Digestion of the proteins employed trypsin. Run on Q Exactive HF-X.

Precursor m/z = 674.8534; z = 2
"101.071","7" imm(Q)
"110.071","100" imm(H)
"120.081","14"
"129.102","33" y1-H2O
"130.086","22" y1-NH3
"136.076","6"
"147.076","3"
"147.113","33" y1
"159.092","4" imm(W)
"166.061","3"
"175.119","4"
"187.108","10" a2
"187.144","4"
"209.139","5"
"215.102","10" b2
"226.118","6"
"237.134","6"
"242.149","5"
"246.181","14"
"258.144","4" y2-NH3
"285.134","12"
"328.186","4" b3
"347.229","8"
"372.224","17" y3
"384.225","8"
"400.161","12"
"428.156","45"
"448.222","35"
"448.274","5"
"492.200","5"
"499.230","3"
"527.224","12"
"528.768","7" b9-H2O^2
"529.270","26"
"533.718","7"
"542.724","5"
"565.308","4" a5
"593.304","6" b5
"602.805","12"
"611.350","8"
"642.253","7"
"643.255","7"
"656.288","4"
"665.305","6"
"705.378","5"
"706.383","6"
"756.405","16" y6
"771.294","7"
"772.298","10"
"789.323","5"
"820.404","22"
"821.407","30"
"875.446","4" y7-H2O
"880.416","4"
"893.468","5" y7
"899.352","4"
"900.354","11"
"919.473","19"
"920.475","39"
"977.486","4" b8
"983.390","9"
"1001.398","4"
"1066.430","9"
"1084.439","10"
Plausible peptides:
- DVLQHPTWPQK [99%]
Modified residues: none; Calculated monoisotopic mass: 1347.6935 Da; Matched intensity: 37%; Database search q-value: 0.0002